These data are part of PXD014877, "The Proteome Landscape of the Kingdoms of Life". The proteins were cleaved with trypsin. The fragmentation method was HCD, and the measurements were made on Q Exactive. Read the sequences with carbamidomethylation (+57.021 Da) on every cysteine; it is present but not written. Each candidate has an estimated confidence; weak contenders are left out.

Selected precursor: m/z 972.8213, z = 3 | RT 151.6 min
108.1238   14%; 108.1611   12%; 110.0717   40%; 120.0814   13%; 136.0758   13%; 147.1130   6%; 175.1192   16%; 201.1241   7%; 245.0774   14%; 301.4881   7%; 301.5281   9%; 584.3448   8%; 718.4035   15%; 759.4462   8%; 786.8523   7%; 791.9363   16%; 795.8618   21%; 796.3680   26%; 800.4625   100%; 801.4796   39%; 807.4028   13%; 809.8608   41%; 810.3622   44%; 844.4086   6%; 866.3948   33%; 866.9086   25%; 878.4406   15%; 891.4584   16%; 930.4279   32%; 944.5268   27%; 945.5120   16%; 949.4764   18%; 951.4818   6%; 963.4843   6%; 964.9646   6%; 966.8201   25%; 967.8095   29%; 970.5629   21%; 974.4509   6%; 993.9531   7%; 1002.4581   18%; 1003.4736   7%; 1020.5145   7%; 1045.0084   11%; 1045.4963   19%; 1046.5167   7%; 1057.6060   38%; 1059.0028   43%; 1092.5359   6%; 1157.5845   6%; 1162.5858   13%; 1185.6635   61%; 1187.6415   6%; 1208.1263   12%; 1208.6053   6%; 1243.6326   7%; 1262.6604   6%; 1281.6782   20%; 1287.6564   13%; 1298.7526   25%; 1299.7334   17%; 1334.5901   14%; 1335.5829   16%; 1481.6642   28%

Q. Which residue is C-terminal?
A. R = arginine.

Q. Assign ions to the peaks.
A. 175.1192 = y1 +R, 800.4625 = y8, 970.5629 = y10 +GL, 1057.6060 = y11 +S, 1185.6635 = y12 +Q, 1298.7526 = y13 +L, 718.4035 = y14++ +H, 791.9363 = y15++ +F, 1157.5845 = y21++, 1208.1263 = y22++ +T, 1243.6326 = y23++ +A, 245.0774 = b2 +ED, 1334.5901 = b12, 1481.6642 = b13 +F, 809.8608 = b14++ +H, 866.3948 = b15++ +L, 930.4279 = b16++ +Q, 1002.4581 = b18++ +SG, 1059.0028 = b19++ +L, 993.9531 = b18-NH3++, 966.8201 = precursor-H2O+++, 201.1241 = internal SI, 110.0717 = immonium H, 120.0814 = immonium F, 136.0758 = immonium Y, 810.3622 = b14++ iso1, 1335.5829 = b12 iso1

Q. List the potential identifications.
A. EDVSATGYREPEFHLQSGLPGIASSIR, 99%

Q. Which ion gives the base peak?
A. m/z 800.4625 is y8: the last 8 residues (PGIASSIR), charge 1+.